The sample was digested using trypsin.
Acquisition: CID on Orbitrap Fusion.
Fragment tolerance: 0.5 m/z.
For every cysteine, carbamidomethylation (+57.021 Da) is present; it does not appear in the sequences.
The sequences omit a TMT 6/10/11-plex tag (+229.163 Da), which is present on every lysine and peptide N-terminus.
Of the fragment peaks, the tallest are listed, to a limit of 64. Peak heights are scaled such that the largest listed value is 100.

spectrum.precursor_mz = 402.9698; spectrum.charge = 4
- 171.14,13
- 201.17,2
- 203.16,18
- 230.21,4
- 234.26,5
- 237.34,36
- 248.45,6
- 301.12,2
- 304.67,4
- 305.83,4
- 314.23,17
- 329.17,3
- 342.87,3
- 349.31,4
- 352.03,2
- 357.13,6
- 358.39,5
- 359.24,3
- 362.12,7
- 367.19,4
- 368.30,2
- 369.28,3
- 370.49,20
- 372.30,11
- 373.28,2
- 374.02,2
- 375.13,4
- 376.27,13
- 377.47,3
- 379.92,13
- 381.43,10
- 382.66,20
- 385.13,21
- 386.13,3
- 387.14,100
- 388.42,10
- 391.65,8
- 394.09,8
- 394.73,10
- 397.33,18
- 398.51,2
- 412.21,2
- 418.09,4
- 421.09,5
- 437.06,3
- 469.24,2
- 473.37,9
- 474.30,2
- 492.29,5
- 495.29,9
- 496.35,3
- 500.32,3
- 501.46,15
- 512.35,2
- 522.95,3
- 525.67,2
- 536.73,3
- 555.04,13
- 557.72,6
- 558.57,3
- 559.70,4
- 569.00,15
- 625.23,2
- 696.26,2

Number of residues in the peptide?
9 residues long.

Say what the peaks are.
376.27 y1 +K, 473.37 y2 +P, 237.34 y2²⁺, 501.46 y6²⁺, 372.30 y7³⁺ +L, 495.29 b2 +QH, 569.00 b7²⁺, 474.30 y2 M+1, 496.35 b2 M+1

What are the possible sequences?
  QHLEM[Oxidation]DHPK - very high, 99%